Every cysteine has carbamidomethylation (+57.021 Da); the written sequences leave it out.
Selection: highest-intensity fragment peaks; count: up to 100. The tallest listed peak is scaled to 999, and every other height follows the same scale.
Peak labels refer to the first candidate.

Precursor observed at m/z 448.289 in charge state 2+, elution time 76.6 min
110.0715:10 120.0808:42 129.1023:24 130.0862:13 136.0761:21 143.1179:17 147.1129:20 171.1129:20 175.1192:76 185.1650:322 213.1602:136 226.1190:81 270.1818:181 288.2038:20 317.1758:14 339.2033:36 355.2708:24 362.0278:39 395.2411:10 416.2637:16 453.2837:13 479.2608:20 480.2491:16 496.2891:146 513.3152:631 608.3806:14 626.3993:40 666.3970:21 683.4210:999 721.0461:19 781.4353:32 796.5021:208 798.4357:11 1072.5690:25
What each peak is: y1 at 175.1192 | y2 at 288.2038 | y3 at 416.2637 | y4 at 513.3152 | y5 at 626.3993 | y6 at 683.4210 | y7 at 796.5021 | b2 at 213.1602 | b3 at 270.1818 | b6 at 608.3806 | y4-NH3 at 496.2891 | y6-NH3 at 666.3970 | a2 at 185.1650 | internal LG-CO at 143.1179 | internal LG at 171.1129 | internal PQ at 226.1190 | internal LPQ at 339.2033
Proposed peptide: VLGLPQLR 99%
PTMs: none; Formula: C41H74N12O10; Monoisotopic mass: 894.5651 Da; Matched intensity: 89%; Cleavages seen: 7 of 7; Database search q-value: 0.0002; Source protein: PLAT domain-containing protein (g.19233, A0A1B6GEY0); Precursor neutral mass: 894.563 Da; Order taken from the database: none

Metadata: The sample: organism: Cuerna striata; material: spermatostyles (pooled from several males); extract: SDS-PAGE gel slice, in-gel tryptic digest; fraction: gel slice 3. enzyme=trypsin. What were the spectra measured on? Orbitrap Fusion Lumos.